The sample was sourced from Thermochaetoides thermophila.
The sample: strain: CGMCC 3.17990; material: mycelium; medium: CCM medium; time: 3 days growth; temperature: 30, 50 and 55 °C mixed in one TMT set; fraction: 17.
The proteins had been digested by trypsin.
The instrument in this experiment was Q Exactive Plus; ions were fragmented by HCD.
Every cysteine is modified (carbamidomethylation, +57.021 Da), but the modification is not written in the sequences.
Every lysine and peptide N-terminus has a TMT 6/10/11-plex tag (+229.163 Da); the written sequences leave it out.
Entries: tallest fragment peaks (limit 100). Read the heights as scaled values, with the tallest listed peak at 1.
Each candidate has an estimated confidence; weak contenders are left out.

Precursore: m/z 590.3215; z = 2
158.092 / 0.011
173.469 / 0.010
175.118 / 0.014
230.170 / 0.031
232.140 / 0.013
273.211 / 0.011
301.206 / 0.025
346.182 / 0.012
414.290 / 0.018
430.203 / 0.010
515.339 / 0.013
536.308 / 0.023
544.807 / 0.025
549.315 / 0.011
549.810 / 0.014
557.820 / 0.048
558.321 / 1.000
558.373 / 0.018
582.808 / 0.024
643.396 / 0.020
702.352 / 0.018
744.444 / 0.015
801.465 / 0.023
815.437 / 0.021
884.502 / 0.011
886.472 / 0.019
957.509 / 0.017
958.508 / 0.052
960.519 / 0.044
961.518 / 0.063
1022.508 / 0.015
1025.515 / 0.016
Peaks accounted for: 158.09 = y1-17; 175.12 = y1; 230.17 = tag ion; 232.14 = y2; 273.21 = a1; 301.21 = b1; 414.29 = b2; 515.34 = b3; 558.32 = p-64^2; 643.40 = b4; 702.35 = y7-64; 744.44 = b5; 801.47 = b6; 815.44 = y8-64; 884.50 = b7-64
Proposed sequence: ALTQTGM[+15.9949]GR
P(correct): 90%
Mods: oxidation on M7
Theoretical neutral mass: 1178.6280 Da
Explained intensity: 75%
Bond coverage: 8 of 8
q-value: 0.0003
Species: Chaetomium thermophilum
Neutral mass: 1178.628 Da
Stretches of unproven order: none